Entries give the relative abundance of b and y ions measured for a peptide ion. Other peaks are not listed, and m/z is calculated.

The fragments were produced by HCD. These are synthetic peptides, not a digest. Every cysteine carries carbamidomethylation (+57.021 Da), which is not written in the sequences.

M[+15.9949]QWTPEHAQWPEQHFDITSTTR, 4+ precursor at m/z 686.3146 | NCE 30
175.119 4 y1
276.101 34 b2
462.181 12 b3
464.246 5 y4
539.270 16 y9^2
563.243 19 b9^2
565.294 20 y5
651.978 29 y16^3
678.378 7 y6
716.347 67 y12^2
727.343 100 y18^3
760.337 15 b18^3
761.026 58 y19^3
793.405 50 y7
809.386 36 y13^2
823.052 23 y20^3
833.359 6 b13^2
908.934 8 y15^2
940.473 56 y8
977.464 21 y16^2
1077.532 8 y9
1090.511 20 y18^2
1431.686 13 y12

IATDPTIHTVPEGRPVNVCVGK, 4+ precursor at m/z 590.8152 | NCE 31
147.113 25 y1
185.128 47 b2
204.134 16 y2
286.176 3 b3
303.203 6 y3
401.203 3 b4
463.233 6 y4
543.298 28 y10^2
550.291 10 y15^3
562.302 3 y5
587.986 6 y16^3
599.304 3 b6
621.668 3 y17^3
633.343 3 b18^3
654.019 100 y18^3
656.346 53 y12^2
676.345 3 y6
686.686 4 b19^3
692.362 13 y19^3
705.880 15 y13^2
712.388 3 b7
726.044 29 y20^3
749.723 32 y21^3
756.404 29 y14^2
824.933 50 y15^2
872.466 7 y8
881.475 9 y16^2
931.999 4 y17^2
980.525 13 y18^2
1311.684 10 y12

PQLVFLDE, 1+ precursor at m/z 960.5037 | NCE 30
226.119 74 b2
263.087 5 y2
339.203 100 b3
438.271 44 b4
523.240 3 y4
585.340 20 b5
622.308 1 y5
698.424 6 b6
813.451 6 b7

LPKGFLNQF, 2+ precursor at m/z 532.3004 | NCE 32
166.086 100 y1
211.144 15 b2
294.145 15 y2
339.239 16 b3
385.732 10 b7^2
396.261 6 b4
408.188 7 y3
449.761 8 b8^2
475.758 14 y8^2
543.329 40 b5
656.413 48 b6
770.456 57 b7
853.457 20 y7
898.515 21 b8
950.509 28 y8

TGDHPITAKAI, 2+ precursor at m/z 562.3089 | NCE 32
132.102 32 y1
159.076 6 b2
203.139 52 y2
274.103 6 b3
331.234 20 y3
357.231 4 y7^2
361.677 3 b7^2
402.271 5 y4
411.162 86 b4
425.761 14 y8^2
461.243 14 b9^2
483.274 9 y9^2
496.762 90 b10^2
503.319 8 y5
508.215 14 b5
511.785 3 y10^2
616.403 3 y6
621.299 29 b6
713.456 34 y7
722.347 33 b7
793.384 100 b8
850.515 3 y8
921.479 29 b9
992.516 5 b10

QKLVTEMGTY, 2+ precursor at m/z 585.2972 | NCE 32
182.081 100 y1
257.161 4 b2
283.129 39 y2
340.150 6 y3
350.205 1 b6^2
370.245 17 b3
469.313 10 b4
471.191 6 y4
570.361 2 b5
699.404 6 b6
701.281 3 y6
830.444 6 b7
887.466 10 b8
988.513 8 b9
1041.529 2 y9

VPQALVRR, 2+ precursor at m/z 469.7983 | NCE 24
175.119 29 y1
197.128 5 b2
325.187 3 b3
331.220 2 y2
371.738 14 y6^2
396.224 2 b4
420.264 100 y7^2
430.288 5 y3
509.308 3 b5
543.373 4 y4
608.377 1 b6
614.410 7 y5
742.468 8 y6
764.478 19 b7
839.521 2 y7

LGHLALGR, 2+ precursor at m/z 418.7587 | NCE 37
171.113 3 b2
175.119 23 y1
232.140 9 y2
308.172 43 b3
333.706 20 y6^2
345.224 12 y3
362.217 6 y7^2
416.262 95 y4
421.256 2 b4
492.293 3 b5
529.346 100 y5
666.405 4 y6
723.426 7 y7

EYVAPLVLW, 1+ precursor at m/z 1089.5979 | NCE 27
205.097 7 y1
293.113 17 b2
318.181 10 y2
392.182 33 b3
417.250 6 y3
463.219 28 b4
560.271 14 b5
627.386 100 y5
673.356 43 b6
698.424 22 y6
772.424 53 b7
885.508 24 b8

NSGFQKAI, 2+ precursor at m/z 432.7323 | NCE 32
132.102 80 y1
202.082 100 b2
203.139 32 y2
259.104 29 b3
303.684 13 y5^2
331.234 91 y3
375.711 4 y7^2
406.172 12 b4
459.293 36 y4
534.231 8 b5
606.361 20 y5
662.326 4 b6
663.382 37 y6
733.363 20 b7
750.414 15 y7